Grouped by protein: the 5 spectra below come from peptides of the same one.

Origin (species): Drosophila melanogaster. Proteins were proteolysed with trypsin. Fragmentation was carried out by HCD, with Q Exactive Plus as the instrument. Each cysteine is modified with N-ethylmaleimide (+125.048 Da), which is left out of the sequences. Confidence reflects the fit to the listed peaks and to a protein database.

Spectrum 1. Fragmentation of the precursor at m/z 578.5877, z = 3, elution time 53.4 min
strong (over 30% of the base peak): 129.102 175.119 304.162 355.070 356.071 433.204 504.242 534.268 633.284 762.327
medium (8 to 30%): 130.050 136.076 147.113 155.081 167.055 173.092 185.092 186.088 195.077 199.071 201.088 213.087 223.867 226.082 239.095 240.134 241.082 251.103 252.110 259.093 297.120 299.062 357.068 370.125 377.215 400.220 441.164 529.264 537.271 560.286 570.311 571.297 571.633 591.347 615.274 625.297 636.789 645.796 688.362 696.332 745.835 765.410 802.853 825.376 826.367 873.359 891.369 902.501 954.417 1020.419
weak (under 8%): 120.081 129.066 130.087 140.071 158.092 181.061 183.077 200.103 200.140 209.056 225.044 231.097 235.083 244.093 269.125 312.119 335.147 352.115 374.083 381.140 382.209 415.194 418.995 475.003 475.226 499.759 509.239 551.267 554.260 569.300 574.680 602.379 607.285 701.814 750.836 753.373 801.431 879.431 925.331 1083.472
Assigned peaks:
175.119	y1
304.162	y2
433.204	y3
504.242	y4
633.284	y5
762.327	y6
891.369	y7
1020.419	y8
645.796	y11 2+
745.835	y13 2+
802.853	y14 2+
244.093	b2
158.092	y1-NH3
415.194	y3-H2O
615.274	y5-H2O
873.359	y7-H2O
636.789	y11-H2O 2+
226.082	b2-H2O
297.120	b3-H2O
554.260	b5-H2O
625.297	b6-H2O
696.332	b7-H2O
825.376	b8-H2O
954.417	b9-H2O
173.092	int(AE-CO)
183.077	int(AE-H2O)
186.088	int(NA)
200.140	int(KA)
201.088	int(AE)
231.097	int(EE-CO)
241.082	int(EE-H2O)
259.093	int(EE)
400.220	int(AEKA)
Candidates:
  ENAEKAAEEEEAEER: almost certain

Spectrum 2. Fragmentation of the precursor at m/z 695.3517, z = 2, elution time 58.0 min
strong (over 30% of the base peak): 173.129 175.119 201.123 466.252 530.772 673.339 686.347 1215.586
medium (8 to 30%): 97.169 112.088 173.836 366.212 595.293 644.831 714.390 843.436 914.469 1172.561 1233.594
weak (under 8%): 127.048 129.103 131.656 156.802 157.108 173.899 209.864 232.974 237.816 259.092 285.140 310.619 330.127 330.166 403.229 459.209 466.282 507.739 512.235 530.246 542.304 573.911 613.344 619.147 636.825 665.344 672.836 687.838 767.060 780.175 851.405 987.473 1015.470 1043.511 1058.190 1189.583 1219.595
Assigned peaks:
175.119	y1
403.229	y3
366.212	y6 2+
466.252	y8 2+
530.772	y9 2+
1189.583	y10
595.293	y10 2+
644.831	y11 2+
201.123	b2
330.166	b3
459.209	b4
530.246	b5
987.473	b9
1215.586	b11
157.108	y1-H2O
542.304	y4-NH3
613.344	y5-NH3
714.390	y6-NH3
843.436	y7-NH3
914.469	y8-NH3
1043.511	y9-NH3
1172.561	y10-NH3
512.235	b5-H2O
173.129	a2
686.347	precursor-H2O 2+
259.092	int(EE)
330.127	int(EEA)
112.088	imm(R-NH3)
Candidates:
  TVEEAETARLDR: almost certain

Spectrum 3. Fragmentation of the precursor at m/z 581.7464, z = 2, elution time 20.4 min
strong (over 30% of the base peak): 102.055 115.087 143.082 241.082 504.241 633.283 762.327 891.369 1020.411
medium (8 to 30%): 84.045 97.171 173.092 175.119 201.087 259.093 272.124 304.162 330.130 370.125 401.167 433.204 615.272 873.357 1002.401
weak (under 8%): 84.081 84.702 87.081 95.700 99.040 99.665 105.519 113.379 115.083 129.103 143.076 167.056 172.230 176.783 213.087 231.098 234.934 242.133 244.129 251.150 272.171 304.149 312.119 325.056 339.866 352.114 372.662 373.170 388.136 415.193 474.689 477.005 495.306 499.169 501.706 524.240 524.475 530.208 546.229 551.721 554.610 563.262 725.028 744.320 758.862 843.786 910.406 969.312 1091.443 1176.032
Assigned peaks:
175.119	y1
304.162	y2
433.204	y3
504.241	y4
633.283	y5
762.327	y6
891.369	y7
1020.411	y8
1091.443	y9
546.229	y9 2+
143.082	b2
272.124	b3
401.167	b4
530.208	b5
415.193	y3-H2O
615.272	y5-H2O
744.320	y6-H2O
372.662	y6-H2O 2+
873.357	y7-H2O
1002.401	y8-H2O
501.706	y8-H2O 2+
115.087	a2
244.129	a3
373.170	a4
173.092	int(AE-CO)
201.087	int(AE)
231.098	int(EE-CO)
241.082	int(EE-H2O)
259.093	int(EE)
312.119	int(AEE-H2O)
330.130	int(AEE)
370.125	int(EEE-H2O)
388.136	int(EEE)
84.045	imm(E-H2O)
102.055	imm(E)
Candidates:
  AAEEEEAEER: almost certain

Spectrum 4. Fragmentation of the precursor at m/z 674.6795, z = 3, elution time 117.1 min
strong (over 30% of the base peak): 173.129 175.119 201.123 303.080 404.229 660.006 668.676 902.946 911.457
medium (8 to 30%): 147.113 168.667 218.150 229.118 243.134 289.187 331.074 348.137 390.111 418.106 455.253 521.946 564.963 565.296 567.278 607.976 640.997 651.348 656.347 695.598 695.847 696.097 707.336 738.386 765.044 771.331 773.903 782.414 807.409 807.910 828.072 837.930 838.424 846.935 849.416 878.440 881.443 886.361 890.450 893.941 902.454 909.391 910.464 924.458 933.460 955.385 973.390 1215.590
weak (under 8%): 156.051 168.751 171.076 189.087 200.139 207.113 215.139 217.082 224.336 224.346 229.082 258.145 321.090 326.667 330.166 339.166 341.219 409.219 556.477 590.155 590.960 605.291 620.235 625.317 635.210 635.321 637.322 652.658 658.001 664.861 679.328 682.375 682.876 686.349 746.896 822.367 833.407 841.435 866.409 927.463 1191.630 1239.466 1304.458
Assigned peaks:
175.119	y1
409.219	y3
651.348	y5
404.229	y6 2+
682.375	y11 2+
746.896	y12 2+
782.414	y13 2+
846.935	y14 2+
564.963	y14 3+
911.457	y15 2+
607.976	y15 3+
640.997	y16 3+
201.123	b2
330.166	b3
1215.590	b11
686.349	b12 2+
807.409	b14 2+
924.458	b16 2+
738.386	y12-NH3 2+
773.903	y13-NH3 2+
837.930	y14-H2O 2+
838.424	y14-NH3 2+
902.454	y15-H2O 2+
902.946	y15-NH3 2+
173.129	a2
668.676	precursor-H2O 3+
189.087	int(ES-CO)
215.139	int(IE-CO)
217.082	int(ES)
229.118	int(VE)
243.134	int(IE)
565.296	y14 3+ isotope
682.876	y11 2+ isotope
807.910	b14 2+ isotope
Candidates:
  TVEEAETARLDRIESFR: almost certain
Likely also present: CFSDGM(ox)YDAAK [z=2] - y1 147.113, y2 218.150, y3 289.187, y5 567.278, b5 635.210, y7 771.331, y8 886.361, y9 973.390

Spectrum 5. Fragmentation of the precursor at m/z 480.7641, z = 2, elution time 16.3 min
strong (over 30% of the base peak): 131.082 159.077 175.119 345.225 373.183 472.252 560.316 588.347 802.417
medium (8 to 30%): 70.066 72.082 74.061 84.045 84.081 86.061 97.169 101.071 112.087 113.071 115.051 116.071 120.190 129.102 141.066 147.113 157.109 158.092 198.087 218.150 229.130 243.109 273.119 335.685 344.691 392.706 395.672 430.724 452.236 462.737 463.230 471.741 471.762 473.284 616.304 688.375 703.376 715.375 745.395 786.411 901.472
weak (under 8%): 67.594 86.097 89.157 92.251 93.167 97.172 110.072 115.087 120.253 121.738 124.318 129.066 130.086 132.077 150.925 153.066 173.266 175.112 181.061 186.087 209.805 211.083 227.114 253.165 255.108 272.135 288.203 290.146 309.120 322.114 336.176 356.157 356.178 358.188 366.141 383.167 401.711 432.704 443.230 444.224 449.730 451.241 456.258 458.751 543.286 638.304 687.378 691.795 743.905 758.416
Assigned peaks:
175.119	y1
345.225	y3
588.347	y6
703.376	y7
373.183	b3
616.304	b6
715.375	b7
358.188	b7 2+
786.411	b8
157.109	y1-H2O
158.092	y1-NH3
229.130	y2-NH3
356.157	b3-NH3
687.378	a7
758.416	a8
471.762	precursor-H2O 2+
472.252	precursor-NH3 2+
72.082	imm(V)
74.061	imm(T)
112.087	imm(R-NH3)
Candidates:
  RTDGSVVAR: highly likely

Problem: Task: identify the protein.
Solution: Without children, isoform B (woc, A8JRE3).